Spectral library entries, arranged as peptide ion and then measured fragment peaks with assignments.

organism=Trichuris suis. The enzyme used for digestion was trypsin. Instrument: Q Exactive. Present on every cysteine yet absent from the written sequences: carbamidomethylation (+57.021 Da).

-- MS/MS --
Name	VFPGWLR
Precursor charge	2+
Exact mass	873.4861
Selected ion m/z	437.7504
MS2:
mz 70.07; intensity 0.84; ion imm P
mz 72.08; intensity 0.61; ion imm V
mz 72.09; intensity 0.04
mz 84.08; intensity 0.05
mz 86.10; intensity 0.23; ion imm L/I
mz 89.63; intensity 0.03
mz 100.48; intensity 0.03
mz 110.07; intensity 0.05
mz 113.44; intensity 0.03
mz 120.08; intensity 1.00; ion imm F
mz 127.09; intensity 0.04; ion int PG-CO
mz 129.07; intensity 0.05
mz 129.10; intensity 0.05
mz 136.08; intensity 0.05
mz 148.16; intensity 0.03
mz 155.08; intensity 0.09; ion int PG
mz 159.09; intensity 0.10; ion imm W
mz 166.40; intensity 0.02
mz 171.83; intensity 0.02
mz 175.12; intensity 0.21; ion y1
mz 201.12; intensity 0.03
mz 209.01; intensity 0.05
mz 209.04; intensity 0.08
mz 219.15; intensity 0.62; ion a2
mz 229.13; intensity 0.02; ion b2-H2O
mz 244.11; intensity 0.02; ion int GW
mz 247.14; intensity 0.08; ion b2
mz 252.04; intensity 0.03
mz 271.18; intensity 0.05; ion y2-NH3
mz 288.20; intensity 0.04; ion y2
mz 314.68; intensity 0.53; ion y5^2+
mz 341.16; intensity 0.12; ion int PGW
mz 426.25; intensity 0.04
mz 454.25; intensity 0.04
mz 474.28; intensity 0.12; ion y3
mz 531.30; intensity 0.60; ion y4
mz 611.33; intensity 0.07; ion y5-NH3
mz 628.36; intensity 0.73; ion y5
mz 762.46; intensity 0.02
mz 835.47; intensity 0.02
Match probability: 99%

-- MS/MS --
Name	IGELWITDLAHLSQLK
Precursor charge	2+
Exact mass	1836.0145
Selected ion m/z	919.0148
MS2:
mz 129.10; intensity 0.11; ion y1-H2O
mz 147.11; intensity 0.10; ion y1
mz 159.09; intensity 0.28; ion imm W
mz 171.11; intensity 0.31; ion b2
mz 187.07; intensity 0.09; ion int GE
mz 243.13; intensity 0.09; ion int EL
mz 260.20; intensity 0.10; ion y2
mz 272.18; intensity 0.23
mz 300.15; intensity 1.00; ion b3
mz 368.22; intensity 0.08
mz 385.24; intensity 0.15; ion a4
mz 413.24; intensity 0.31; ion b4
mz 441.21; intensity 0.17
mz 458.24; intensity 0.12
mz 475.29; intensity 0.28; ion y4
mz 486.23; intensity 0.29; ion int GELW
mz 538.26; intensity 0.09
mz 554.30; intensity 0.17
mz 555.33; intensity 0.07
mz 571.32; intensity 0.22; ion a5
mz 581.31; intensity 0.07; ion b5-H2O
mz 588.37; intensity 0.22; ion y5
mz 599.32; intensity 0.31; ion b5
mz 651.35; intensity 0.24
mz 698.34; intensity 0.21
mz 712.40; intensity 0.12; ion b6
mz 725.43; intensity 0.35; ion y6
mz 764.43; intensity 0.12
mz 796.47; intensity 0.27; ion y7
mz 866.44; intensity 0.09
mz 909.55; intensity 0.24; ion y8
mz 950.51; intensity 0.09
mz 979.52; intensity 0.19
mz 1024.58; intensity 0.27; ion y9
mz 1092.60; intensity 0.08
mz 1107.62; intensity 0.07; ion y10-H2O
mz 1125.63; intensity 0.99; ion y10
mz 1238.71; intensity 0.69; ion y11
mz 1395.67; intensity 0.07
mz 1424.79; intensity 0.39; ion y12
Match probability: 99%

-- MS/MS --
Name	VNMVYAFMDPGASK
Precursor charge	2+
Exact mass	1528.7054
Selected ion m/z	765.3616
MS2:
mz 110.07; intensity 0.05
mz 120.08; intensity 0.06; ion imm F
mz 129.10; intensity 0.08; ion y1-H2O
mz 133.04; intensity 0.03
mz 136.08; intensity 0.11; ion imm Y
mz 147.11; intensity 0.04; ion y1
mz 155.08; intensity 0.03; ion int PG
mz 159.09; intensity 0.05
mz 169.10; intensity 0.05
mz 186.12; intensity 0.03; ion a2
mz 197.09; intensity 0.06; ion b2-NH3
mz 203.12; intensity 0.06
mz 214.12; intensity 0.74; ion b2
mz 218.10; intensity 0.03; ion int NM-CO
mz 226.12; intensity 0.05; ion int PGA
mz 234.15; intensity 0.06; ion y2
mz 246.09; intensity 0.06; ion int NM
mz 252.13; intensity 0.03
mz 295.14; intensity 0.04
mz 300.14; intensity 0.06
mz 305.18; intensity 0.03; ion y3
mz 313.15; intensity 0.06; ion int PGAS
mz 317.16; intensity 0.03; ion a3
mz 328.13; intensity 0.06; ion b3-NH3
mz 331.16; intensity 0.04
mz 345.16; intensity 0.41; ion b3
mz 362.21; intensity 0.04; ion y4
mz 377.18; intensity 0.03
mz 382.17; intensity 0.03; ion int YAF
mz 399.21; intensity 0.05
mz 441.25; intensity 0.10; ion y5-H2O
mz 444.23; intensity 0.04; ion b4
mz 459.26; intensity 1.00; ion y5
mz 574.28; intensity 0.09; ion y6
mz 705.33; intensity 0.07; ion y7
mz 852.39; intensity 0.12; ion y8
mz 853.38; intensity 0.05
mz 923.43; intensity 0.13; ion y9
mz 1086.49; intensity 0.22; ion y10
mz 1185.56; intensity 0.04; ion y11
Match probability: 99%

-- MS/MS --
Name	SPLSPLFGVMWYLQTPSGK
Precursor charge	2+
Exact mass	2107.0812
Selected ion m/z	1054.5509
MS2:
mz 147.11; intensity 0.51; ion y1
mz 157.10; intensity 0.39; ion a2
mz 159.09; intensity 0.82; ion imm W
mz 168.07; intensity 0.51
mz 175.12; intensity 0.81
mz 183.15; intensity 0.58; ion int PL-CO
mz 184.07; intensity 0.25
mz 185.09; intensity 0.52; ion b2
mz 197.13; intensity 0.23
mz 199.18; intensity 0.29
mz 201.12; intensity 0.43; ion int LS
mz 204.09; intensity 0.75
mz 211.14; intensity 0.56; ion int PL
mz 212.10; intensity 0.27
mz 213.09; intensity 0.24
mz 215.14; intensity 0.24
mz 227.18; intensity 0.27
mz 228.13; intensity 0.23
mz 243.13; intensity 0.29
mz 280.16; intensity 0.68; ion b3-H2O
mz 298.18; intensity 0.60; ion b3
mz 367.20; intensity 0.26; ion b4-H2O
mz 375.21; intensity 0.34
mz 385.21; intensity 0.43; ion b4
mz 388.22; intensity 1.00; ion y4
mz 489.27; intensity 0.49; ion y5
mz 541.25; intensity 0.23
mz 730.40; intensity 0.42; ion y7
mz 893.48; intensity 0.33; ion y8
mz 963.51; intensity 0.36
mz 982.47; intensity 0.24
mz 1020.55; intensity 0.92
mz 1079.55; intensity 0.28; ion y9
mz 1210.60; intensity 0.62; ion y10
mz 1366.69; intensity 0.59; ion y12
mz 1367.67; intensity 0.27
mz 1388.62; intensity 0.22
mz 1513.74; intensity 0.24; ion y13
mz 1514.75; intensity 0.25; ion y13 iso1
mz 1723.88; intensity 0.41; ion y15
Match probability: 99%

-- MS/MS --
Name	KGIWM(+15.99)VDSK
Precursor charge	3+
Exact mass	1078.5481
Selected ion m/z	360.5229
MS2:
mz 84.05; intensity 0.08
mz 84.08; intensity 1.00; ion imm K-NH3
mz 86.10; intensity 0.79; ion imm L/I
mz 102.06; intensity 0.07
mz 104.05; intensity 0.09; ion imm M
mz 110.07; intensity 0.20
mz 120.08; intensity 0.43
mz 129.10; intensity 0.94; ion y1-H2O
mz 130.07; intensity 0.34
mz 130.09; intensity 0.14; ion y1-NH3
mz 136.08; intensity 0.04
mz 143.12; intensity 0.11
mz 145.10; intensity 0.04
mz 147.11; intensity 0.24; ion y1
mz 153.10; intensity 0.07
mz 159.09; intensity 0.15; ion imm W
mz 169.10; intensity 0.04; ion b2-NH3
mz 175.12; intensity 0.08
mz 216.13; intensity 0.06; ion y2-H2O
mz 220.64; intensity 0.08
mz 225.10; intensity 0.05
mz 234.14; intensity 0.31; ion y2
mz 235.12; intensity 0.31
mz 244.17; intensity 0.14
mz 249.12; intensity 0.06
mz 262.15; intensity 0.10
mz 299.21; intensity 0.05; ion b3
mz 303.20; intensity 0.04
mz 333.52; intensity 0.04
mz 348.20; intensity 0.06
mz 349.17; intensity 0.11; ion y3
mz 382.25; intensity 0.05
mz 439.27; intensity 0.07
mz 448.24; intensity 0.10; ion y4
mz 479.30; intensity 0.12
mz 485.29; intensity 0.08; ion b4
mz 568.32; intensity 0.05; ion b5-CH4SO
mz 576.27; intensity 0.04
mz 706.30; intensity 0.05
mz 777.34; intensity 0.05
Match probability: 99%

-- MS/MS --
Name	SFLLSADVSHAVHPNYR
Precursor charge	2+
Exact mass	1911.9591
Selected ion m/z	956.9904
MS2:
mz 136.08; intensity 0.13; ion imm Y
mz 138.06; intensity 1.00
mz 144.07; intensity 0.10
mz 145.05; intensity 0.08
mz 147.11; intensity 0.09
mz 155.08; intensity 0.09
mz 168.07; intensity 0.33
mz 175.12; intensity 0.13; ion y1
mz 184.07; intensity 0.16
mz 186.08; intensity 0.18
mz 204.09; intensity 0.49
mz 207.11; intensity 0.13; ion a2
mz 235.11; intensity 0.27; ion b2
mz 240.13; intensity 0.12
mz 244.17; intensity 0.07
mz 276.10; intensity 0.07
mz 284.12; intensity 0.12
mz 322.19; intensity 0.11
mz 348.19; intensity 0.22; ion b3
mz 373.21; intensity 0.10
mz 413.17; intensity 0.23
mz 488.25; intensity 0.06
mz 541.26; intensity 0.25
mz 549.28; intensity 0.36; ion y4
mz 686.34; intensity 0.22; ion y5
mz 783.40; intensity 0.06; ion y14^2+
mz 785.41; intensity 0.11; ion y6
mz 856.45; intensity 0.14; ion y7
mz 993.50; intensity 0.12; ion y8
mz 1030.52; intensity 0.06
mz 1080.53; intensity 0.21; ion y9
mz 1128.57; intensity 0.07; ion b11
mz 1179.61; intensity 0.12; ion y10
mz 1227.63; intensity 0.06; ion b12
mz 1294.63; intensity 0.12; ion y11
mz 1311.59; intensity 0.15
mz 1365.68; intensity 0.11; ion y12
mz 1452.70; intensity 0.22; ion y13
mz 1453.69; intensity 0.10
mz 1565.79; intensity 0.08; ion y14
Match probability: 99%